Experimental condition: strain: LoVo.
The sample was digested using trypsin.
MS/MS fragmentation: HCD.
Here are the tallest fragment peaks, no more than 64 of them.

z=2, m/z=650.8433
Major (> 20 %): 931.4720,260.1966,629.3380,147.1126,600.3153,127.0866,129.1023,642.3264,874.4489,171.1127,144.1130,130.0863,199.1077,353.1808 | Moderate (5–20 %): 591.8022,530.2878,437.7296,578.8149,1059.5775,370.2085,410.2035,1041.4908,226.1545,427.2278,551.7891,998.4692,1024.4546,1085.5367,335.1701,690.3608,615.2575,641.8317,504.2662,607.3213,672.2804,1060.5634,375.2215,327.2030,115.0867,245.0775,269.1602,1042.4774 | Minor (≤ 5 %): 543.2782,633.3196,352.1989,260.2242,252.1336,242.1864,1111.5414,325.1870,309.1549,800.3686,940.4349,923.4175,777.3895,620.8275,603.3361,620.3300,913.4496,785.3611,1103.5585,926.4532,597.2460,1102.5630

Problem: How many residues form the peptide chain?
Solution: It contains 12 residues.

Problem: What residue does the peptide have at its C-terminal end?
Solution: Lysine, i.e. K.

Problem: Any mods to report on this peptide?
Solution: Yes, the following: carbamylation on the N-terminus.

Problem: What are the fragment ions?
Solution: y1 at 147.1126; y2 at 260.1966; y3 at 375.2215; y4 at 504.2662; y5 at 603.3361; y6 at 690.3608; y7 at 777.3895; y8 at 874.4489; y8^2 at 437.7296; y9 at 931.4720; y10 at 1059.5775; y10^2 at 530.2878; y11^2 at 578.8149; b3 at 370.2085; b4 at 427.2278; b9 at 926.4532; b10 at 1041.4908; y1-H2O at 129.1023; y1-NH3 at 130.0863; y2-H2O at 242.1864; y9-H2O at 913.4496; b3-H2O at 352.1989; b3-NH3 at 353.1808; b4-NH3 at 410.2035; b10-NH3 at 1024.4546; precursor-H2O^2 at 641.8317; precursor-NH3^2 at 642.3264; int. PK at 226.1545; int. ED at 245.0775; int. PSSVED at 615.2575

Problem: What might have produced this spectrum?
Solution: [Carbamyl]-TPKGPSSVEDIK, very high, 99%

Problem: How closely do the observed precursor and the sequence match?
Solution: The m/z should be 650.8408 in theory, so the error is +3.8 ppm.